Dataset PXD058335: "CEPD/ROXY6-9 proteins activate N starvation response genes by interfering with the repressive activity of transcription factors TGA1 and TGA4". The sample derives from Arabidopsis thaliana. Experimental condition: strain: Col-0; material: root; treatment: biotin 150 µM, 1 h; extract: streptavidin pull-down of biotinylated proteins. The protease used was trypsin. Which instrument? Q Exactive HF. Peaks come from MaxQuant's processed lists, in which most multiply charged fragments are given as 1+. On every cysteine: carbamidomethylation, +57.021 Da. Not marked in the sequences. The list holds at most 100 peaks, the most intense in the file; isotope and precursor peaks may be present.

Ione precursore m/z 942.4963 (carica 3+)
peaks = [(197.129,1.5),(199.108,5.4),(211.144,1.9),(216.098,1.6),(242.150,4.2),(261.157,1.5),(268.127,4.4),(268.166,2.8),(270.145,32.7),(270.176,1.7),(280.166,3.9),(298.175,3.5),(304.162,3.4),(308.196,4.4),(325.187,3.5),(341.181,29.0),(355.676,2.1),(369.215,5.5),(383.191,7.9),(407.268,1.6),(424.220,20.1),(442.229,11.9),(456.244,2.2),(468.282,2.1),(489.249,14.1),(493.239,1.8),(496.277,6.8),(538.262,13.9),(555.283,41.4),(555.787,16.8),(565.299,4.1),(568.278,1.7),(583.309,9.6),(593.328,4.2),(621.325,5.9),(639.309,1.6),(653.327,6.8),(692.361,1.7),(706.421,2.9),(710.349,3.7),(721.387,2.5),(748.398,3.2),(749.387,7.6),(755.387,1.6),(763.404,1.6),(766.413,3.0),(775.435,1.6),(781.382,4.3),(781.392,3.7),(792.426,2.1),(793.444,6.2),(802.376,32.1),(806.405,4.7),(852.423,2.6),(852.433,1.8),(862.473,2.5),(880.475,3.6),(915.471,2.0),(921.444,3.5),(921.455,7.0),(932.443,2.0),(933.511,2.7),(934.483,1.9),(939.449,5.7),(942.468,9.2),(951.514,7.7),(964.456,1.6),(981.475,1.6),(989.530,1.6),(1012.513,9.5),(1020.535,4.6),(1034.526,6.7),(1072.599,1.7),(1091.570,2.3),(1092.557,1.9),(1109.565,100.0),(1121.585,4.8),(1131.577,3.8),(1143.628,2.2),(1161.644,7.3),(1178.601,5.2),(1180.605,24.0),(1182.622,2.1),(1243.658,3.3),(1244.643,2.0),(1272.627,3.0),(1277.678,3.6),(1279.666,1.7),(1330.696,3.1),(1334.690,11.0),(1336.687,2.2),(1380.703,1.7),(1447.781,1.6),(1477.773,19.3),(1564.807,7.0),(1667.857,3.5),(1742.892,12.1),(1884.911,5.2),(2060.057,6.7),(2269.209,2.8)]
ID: [Formyl]-IGAATNPIPVADISPTVAPPIPSEPMNK, fairly high
Modifications: formylation on the N-terminus; Explained intensity: 71%; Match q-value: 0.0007; Observed mass: 2824.467 Da
Matched peaks:
- 197.129: internal PV
- 199.108: b2
- 211.144: internal PI
- 216.098: internal TN
- 242.150: a3
- 261.157: y2
- 268.166: internal PVA
- 270.145: b3
- 280.166: internal ISP-18
- 298.175: internal ISP
- 308.196: internal PIP
- 325.187: internal NPI
- 341.181: b4
- 369.215: internal PTVA
- 383.191: internal PVAD
- 407.268: internal PIPV
- 424.220: b5-18
- 442.229: b5
- 489.249: y4
- 496.277: internal PVADI
- 538.262: b6-18
- 555.283: y10(2+)
- 555.787: y10(2+) isotope
- 583.309: internal PVADIS
- 593.328: internal PIPVAD
- 621.325: internal PPIPSE
- 653.327: b7
- 748.398: b8-18
- 749.387: b8-17
- 766.413: b8
- 802.376: y7
- 915.471: y8
- 1012.513: y9
- 1109.565: y10
- 1131.577: b12-17
- 1180.605: y11
- 1243.658: b13-18
- 1244.643: b13-17
- 1279.666: y12
- 1330.696: b14-18
- 1380.703: y13
- 1477.773: y14
- 1564.807: y15
- 2060.057: y20